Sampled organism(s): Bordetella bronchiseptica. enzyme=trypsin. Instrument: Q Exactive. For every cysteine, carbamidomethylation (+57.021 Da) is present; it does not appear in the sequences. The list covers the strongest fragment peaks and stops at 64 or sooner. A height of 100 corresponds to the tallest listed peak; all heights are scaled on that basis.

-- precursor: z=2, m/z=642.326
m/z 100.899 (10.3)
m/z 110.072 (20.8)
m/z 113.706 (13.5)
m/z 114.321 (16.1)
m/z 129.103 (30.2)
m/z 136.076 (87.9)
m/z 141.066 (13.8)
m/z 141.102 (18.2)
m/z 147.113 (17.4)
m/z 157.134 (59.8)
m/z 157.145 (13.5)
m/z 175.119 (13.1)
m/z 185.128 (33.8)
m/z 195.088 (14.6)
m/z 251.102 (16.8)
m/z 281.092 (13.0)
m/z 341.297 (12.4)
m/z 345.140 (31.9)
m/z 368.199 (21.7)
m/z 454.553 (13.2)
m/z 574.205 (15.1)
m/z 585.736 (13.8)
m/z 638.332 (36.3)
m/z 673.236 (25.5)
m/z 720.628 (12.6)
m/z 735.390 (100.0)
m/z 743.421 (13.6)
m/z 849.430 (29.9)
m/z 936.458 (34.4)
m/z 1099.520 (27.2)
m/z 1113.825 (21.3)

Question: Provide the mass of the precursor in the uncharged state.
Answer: The calculation (m/z − 1.00728) × 2 returns 1282.637 Da.

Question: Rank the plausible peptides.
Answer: AIYSNPPTHGAR (very high, 99%)

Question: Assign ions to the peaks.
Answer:
- 110.072: Imm-H
- 136.076: Imm-Y
- 157.134: a2+
- 175.119: y1+
- 185.128: b2+
- 195.088: internal HG
- 251.102: internal YS
- 368.199: y7++
- 638.332: y6+
- 735.390: y7+
- 849.430: y8+
- 936.458: y9+
- 1099.520: y10+

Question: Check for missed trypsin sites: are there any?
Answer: Zero.

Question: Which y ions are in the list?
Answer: y1, y6, y7, y8, y9 and y10.

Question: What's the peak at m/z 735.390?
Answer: m/z 735.390 corresponds to y7+, i.e. the last 7 residues (PPTHGAR), charge 1+.